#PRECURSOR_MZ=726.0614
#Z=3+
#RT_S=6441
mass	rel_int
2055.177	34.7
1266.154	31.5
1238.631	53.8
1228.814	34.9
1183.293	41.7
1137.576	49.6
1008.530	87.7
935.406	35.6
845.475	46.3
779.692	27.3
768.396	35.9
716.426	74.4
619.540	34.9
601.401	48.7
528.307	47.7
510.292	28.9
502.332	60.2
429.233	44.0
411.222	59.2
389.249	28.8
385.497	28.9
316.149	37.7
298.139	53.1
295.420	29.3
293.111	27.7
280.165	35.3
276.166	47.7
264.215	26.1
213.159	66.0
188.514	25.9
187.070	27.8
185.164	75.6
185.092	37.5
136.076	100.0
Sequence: VIDTVIPSLTEYEDVLITR [very strong, 99%]
Mods: none | Chemical formula: C98H162N22O33 | Precursor mass error: -2.3 ppm | Explained intensity: 73% | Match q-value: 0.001 | Peptide ends: one end was not made by the enzyme
Fragment matches: Imm-Y (136.076), PS internal (185.092), a2 (185.164), b2 (213.159), y2 (276.166), EY internal (293.111), DTV-H2O internal (298.139), DTV internal (316.149), y3 (389.249), b4-H2O (411.222), b4 (429.233), y4 (502.332), b5-H2O (510.292), b5 (528.307), y5 (601.401), y6 (716.426), y13(2+) (768.396), y7 (845.475), y8 (1008.530), y9 (1137.576), y10 (1238.631)

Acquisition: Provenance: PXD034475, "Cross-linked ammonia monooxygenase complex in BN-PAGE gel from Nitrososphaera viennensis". The biological source of the sample is Nitrososphaera viennensis EN76. Conditions of this sample: strain: EN76; material: membrane protein complex (ammonia monooxygenase band); treatment: DSSO cross-linking; medium: freshwater medium with ammonium chloride and pyruvate, continuous culture; extract: DDM membrane extract, BN-PAGE band 7. The digest was prepared with trypsin. How were the spectra acquired? On Q Exactive HF, using HCD.